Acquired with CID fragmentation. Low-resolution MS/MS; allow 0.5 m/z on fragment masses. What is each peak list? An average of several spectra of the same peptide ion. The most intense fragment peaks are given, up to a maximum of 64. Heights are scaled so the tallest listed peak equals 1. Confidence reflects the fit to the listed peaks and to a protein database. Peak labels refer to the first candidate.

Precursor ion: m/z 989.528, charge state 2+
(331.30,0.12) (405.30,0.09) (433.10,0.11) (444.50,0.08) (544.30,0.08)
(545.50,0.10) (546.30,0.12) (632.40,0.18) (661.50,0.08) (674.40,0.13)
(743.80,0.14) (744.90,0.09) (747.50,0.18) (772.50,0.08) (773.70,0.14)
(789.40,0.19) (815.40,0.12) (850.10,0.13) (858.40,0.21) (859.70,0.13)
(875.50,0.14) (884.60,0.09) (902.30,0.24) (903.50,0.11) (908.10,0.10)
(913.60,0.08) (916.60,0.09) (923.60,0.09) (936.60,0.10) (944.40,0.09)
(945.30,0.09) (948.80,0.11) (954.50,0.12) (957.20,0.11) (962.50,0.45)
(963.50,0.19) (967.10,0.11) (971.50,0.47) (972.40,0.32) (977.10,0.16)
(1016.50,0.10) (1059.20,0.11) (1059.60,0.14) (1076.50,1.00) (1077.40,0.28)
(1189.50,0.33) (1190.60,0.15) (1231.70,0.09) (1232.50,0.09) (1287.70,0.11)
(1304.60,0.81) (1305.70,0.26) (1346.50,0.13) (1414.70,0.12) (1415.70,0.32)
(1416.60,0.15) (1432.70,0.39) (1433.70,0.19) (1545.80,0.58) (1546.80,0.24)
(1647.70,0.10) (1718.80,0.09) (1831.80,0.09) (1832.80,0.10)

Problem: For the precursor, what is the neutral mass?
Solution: That works out to 1977.041 Da: (m/z − 1.00728) × 2.

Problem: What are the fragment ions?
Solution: 331.30 (y3+); 405.30 (a4+); 433.10 (b4+); 545.50 (y5+); 546.30 (b5+); 632.40 (y6+); 674.40 (b6+); 747.50 (y7+); 772.50 (b7-NH3+); 789.40 (b7+); 858.40 (y8-NH3+ or y16++); 875.50 (y8+); 884.60 (b8-H2O+); 908.10 (y17++); 962.50 (y9+); 963.50 (y9+ iso1); 1016.50 (b9+); 1076.50 (y10+); 1077.40 (y10+ iso1); 1189.50 (y11+); 1190.60 (y11+ iso1); 1231.70 (b11+); 1304.60 (y12+); 1305.70 (y12+ iso1); 1346.50 (b12+); 1414.70 (y13-H2O+); 1415.70 (b13-H2O+ or y13-NH3+); 1432.70 (y13+); 1433.70 (b13+); 1545.80 (y14+); 1546.80 (y14+ iso1); 1647.70 (b15+); 1718.80 (b16+); 1831.80 (b17+); 1832.80 (b17+ iso1)

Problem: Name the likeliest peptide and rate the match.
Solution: {"YVGILQDINSQDSTLALK": 0.99}

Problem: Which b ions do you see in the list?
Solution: b4, b5, b6, b7, b9, b11, b12, b13, b15, b16 and b17.

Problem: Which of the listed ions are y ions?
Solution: y3, y5, y6, y7, y8, y9, y10, y11, y12, y13, y14 and y17.

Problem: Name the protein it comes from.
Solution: Protein sum2 (sum2, Q9HGL3), residues 19 to 36.

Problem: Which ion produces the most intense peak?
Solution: m/z 1076.50 corresponds to y10+, i.e. the last 10 residues (NSQDSTLALK), charge 1+.